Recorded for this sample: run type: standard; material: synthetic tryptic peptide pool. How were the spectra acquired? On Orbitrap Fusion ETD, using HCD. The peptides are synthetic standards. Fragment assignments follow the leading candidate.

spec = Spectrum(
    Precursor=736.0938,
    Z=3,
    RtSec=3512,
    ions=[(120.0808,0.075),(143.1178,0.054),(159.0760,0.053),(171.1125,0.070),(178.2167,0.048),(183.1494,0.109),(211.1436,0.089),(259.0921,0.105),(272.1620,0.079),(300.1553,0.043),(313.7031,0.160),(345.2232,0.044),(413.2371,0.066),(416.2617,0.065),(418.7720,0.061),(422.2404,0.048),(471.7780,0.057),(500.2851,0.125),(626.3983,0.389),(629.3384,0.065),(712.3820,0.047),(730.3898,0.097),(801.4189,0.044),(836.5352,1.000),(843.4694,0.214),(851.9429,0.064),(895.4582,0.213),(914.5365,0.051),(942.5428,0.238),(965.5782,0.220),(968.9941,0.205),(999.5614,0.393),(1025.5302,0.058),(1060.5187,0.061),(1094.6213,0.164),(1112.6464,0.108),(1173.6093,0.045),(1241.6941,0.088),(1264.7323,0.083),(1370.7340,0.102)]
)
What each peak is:
345.22	y3
416.26	y4
626.40	y6
313.70	y6(2+)
836.54	y8
418.77	y8(2+)
965.58	y9
1094.62	y10
1264.73	y12
629.34	b5
730.39	b6
843.47	b7
422.24	b7(2+)
942.54	b8
471.78	b8(2+)
999.56	b9
500.29	b9(2+)
1112.65	b10
1241.69	b11
1370.73	b12
712.38	b6-H2O
413.24	b7-H2O(2+)
914.54	a8
143.12	internal GL-CO
171.11	internal GL
183.15	internal PL-CO
211.14	internal PL
259.09	internal EE
300.16	internal GLE
120.08	imm(F)
Best hit: DRPLFTLVGLEEPLPLAGIR
Confidence: 0.99
Also possible: none close
Modified residues: none | Chemical formula: C102H168N26O28 | Calculated monoisotopic mass: 2205.2521 Da | Mass error: +3.4 ppm | Intensity explained: 84% | Bond coverage: 11 of 19 | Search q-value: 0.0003 | Residues the ladder does not order: D1-F5, P13-L14, P15-L16, G18-R20